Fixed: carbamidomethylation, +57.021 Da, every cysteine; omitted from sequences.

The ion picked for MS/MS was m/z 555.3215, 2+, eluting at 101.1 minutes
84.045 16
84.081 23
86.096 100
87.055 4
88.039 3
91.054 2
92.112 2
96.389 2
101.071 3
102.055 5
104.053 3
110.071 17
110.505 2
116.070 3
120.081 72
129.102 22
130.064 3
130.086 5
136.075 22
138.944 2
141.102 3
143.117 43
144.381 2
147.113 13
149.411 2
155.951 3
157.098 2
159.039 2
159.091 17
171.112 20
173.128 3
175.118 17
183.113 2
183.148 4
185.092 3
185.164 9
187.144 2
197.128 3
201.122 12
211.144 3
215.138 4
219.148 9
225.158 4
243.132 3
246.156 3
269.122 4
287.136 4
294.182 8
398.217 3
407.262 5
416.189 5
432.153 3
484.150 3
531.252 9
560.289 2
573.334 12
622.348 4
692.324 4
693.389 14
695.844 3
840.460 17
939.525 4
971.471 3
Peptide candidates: {"GIVFANTLFK": "secure, 99%"}
Molecular formula: C54H84N12O13; Theoretical neutral mass: 1108.6281 Da; Precursor error: +0.3 ppm; Bonds covered: 7 of 9; Protein's organism: Mytilus edulis; Neutral mass: 1108.628 Da; Stretches of unproven order: G1-I2, N6-T7
Assignments:
- y1, 147.11
- y2, 294.18
- y3, 407.26
- y5, 622.35
- y6, 693.39
- y7, 840.46
- y8, 939.53
- b2, 171.11
- y1-H2O, 129.10
- y1-NH3, 130.09
- a2, 143.12
- int TL-CO, 187.14
- int TL-H2O, 197.13
- int TL, 215.14
- imm. K-NH3, 84.08
- imm. L/I, 86.10
- imm. N, 87.06
- imm. F, 120.08

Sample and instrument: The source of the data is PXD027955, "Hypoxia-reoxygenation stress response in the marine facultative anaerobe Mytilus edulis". The specimen is from Mytilus edulis. Sample details: material: digestive gland mitochondria; extract: phosphoprotein enrichment; treatment: normoxic control. The protein sample was treated with trypsin for digestion. Measurements were performed with Q Exactive as the instrument.